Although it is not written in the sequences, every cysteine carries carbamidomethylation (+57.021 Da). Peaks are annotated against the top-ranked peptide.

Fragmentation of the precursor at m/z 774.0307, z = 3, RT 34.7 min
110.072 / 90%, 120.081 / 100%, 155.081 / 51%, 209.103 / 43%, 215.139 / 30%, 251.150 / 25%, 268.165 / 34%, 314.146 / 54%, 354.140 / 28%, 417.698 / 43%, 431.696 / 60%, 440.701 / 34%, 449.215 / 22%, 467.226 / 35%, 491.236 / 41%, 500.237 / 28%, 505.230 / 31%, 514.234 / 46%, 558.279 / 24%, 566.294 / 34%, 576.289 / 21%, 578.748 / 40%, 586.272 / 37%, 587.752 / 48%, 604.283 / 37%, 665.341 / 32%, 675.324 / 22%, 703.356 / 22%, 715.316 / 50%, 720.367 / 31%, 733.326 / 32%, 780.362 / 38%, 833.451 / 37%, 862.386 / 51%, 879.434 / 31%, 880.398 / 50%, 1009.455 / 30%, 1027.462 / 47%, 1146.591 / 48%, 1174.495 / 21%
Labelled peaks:
110.072 H immonium
120.081 F immonium
155.081 internal PG
209.103 internal HA
215.139 a2
251.150 internal HI
268.165 internal PGL
314.146 y3
354.140 internal DTH
431.696 b7-H2O^2
440.701 b7^2
449.215 b4-H2O
467.226 b4
505.230 b8-H2O^2
514.234 b8^2
576.289 a5
578.748 b9-H2O^2
586.272 b5-H2O
587.752 b9^2
604.283 b5
665.341 y6
715.316 b6-H2O
733.326 b6
780.362 y7
862.386 b7-H2O
879.434 y8
880.398 b7
1009.455 b8-H2O
1027.462 b8
1146.591 y11
1174.495 b9
Ranked matches: {"ELSHHEFFM(ox)PGLVDTHIHAS": "firm"}
Modified residues: oxidation on M9 | Formula: C104H150N28O31S | Calculated mass: 2319.0743 Da | Matched intensity: 82% | Organism: Homo sapiens | Order not shown by the fragments: E1-H4, P10-L12, T15-I17, H18-S20

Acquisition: Biological source: Homo sapiens. Fragmented by HCD.